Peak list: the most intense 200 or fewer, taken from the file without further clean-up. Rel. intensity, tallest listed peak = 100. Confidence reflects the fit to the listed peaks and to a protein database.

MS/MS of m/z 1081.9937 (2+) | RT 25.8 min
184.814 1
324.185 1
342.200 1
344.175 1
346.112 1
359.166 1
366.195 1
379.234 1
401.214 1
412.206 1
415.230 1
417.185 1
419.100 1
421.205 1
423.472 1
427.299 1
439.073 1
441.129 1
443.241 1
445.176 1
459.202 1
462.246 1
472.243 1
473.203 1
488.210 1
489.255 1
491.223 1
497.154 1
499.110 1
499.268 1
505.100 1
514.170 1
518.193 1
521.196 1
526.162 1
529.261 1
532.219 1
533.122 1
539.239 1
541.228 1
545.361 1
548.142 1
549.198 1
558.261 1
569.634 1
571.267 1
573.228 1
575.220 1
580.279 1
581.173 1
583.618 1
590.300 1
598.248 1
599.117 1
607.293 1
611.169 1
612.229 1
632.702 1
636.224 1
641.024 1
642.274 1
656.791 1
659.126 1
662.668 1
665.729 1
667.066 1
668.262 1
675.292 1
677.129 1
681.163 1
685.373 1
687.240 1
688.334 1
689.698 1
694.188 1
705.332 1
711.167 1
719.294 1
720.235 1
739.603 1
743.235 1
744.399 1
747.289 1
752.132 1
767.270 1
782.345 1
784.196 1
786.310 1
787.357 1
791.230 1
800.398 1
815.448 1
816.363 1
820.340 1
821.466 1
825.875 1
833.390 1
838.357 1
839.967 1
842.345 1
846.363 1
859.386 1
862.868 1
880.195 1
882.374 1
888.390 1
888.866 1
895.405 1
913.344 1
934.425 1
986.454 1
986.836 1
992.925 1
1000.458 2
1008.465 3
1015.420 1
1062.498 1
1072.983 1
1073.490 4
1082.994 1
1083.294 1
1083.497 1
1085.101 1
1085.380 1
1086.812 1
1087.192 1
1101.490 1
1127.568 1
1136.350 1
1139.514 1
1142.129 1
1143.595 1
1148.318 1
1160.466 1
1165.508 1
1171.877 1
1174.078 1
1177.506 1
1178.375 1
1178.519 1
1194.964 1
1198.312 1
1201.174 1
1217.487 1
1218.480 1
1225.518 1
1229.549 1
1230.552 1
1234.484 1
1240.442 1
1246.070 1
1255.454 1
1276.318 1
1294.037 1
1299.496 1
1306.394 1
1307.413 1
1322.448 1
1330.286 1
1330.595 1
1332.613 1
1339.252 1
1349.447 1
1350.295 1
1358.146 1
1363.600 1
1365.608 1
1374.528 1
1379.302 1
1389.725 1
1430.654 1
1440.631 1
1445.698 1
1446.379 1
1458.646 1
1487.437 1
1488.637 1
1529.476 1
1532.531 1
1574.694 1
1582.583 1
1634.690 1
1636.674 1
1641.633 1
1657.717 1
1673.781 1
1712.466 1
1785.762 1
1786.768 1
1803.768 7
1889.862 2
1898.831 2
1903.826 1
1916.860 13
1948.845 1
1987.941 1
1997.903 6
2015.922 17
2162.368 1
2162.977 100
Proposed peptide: LTWQRDGEDQTQDTELVE
Probability: 0.60
Explained peaks: 342.200 (y3-18), 344.175 (internal TEL), 401.214 (b3), 443.241 (internal TELV), 459.202 (internal DTEL), 473.203 (internal DQTQ), 489.255 (y4), 590.300 (y5), 656.791 (b11-18^2), 685.373 (b5), 705.332 (y6), 800.398 (b6), 816.363 (y7-17), 833.390 (y7), 934.425 (y8), 1008.465 (b17^2), 1062.498 (y9), 1072.983 (prec-18^2), 1073.490 (a9), 1101.490 (b9), 1229.549 (b10), 1230.552 (b10 isotope), 1330.595 (b11), 1430.654 (a12), 1458.646 (b12), 1785.762 (b15-18), 1786.768 (b15-18 isotope), 1803.768 (b15), 1898.831 (b16-18), 1916.860 (b16), 1948.845 (y16), 1987.941 (a17), 1997.903 (b17-18), 2015.922 (b17), 2162.977 (prec)

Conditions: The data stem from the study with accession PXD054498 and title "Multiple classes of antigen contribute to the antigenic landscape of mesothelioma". Biological source: Homo sapiens. Experimental condition: material: pleural effusion cells; clinical group: epithelioid malignant pleural mesothelioma; extract: HLA class I peptides (W6/32 immunoprecipitation). No protease step here; the peptides were measured undigested. Data acquired on Bruker Daltonics timsTOF series.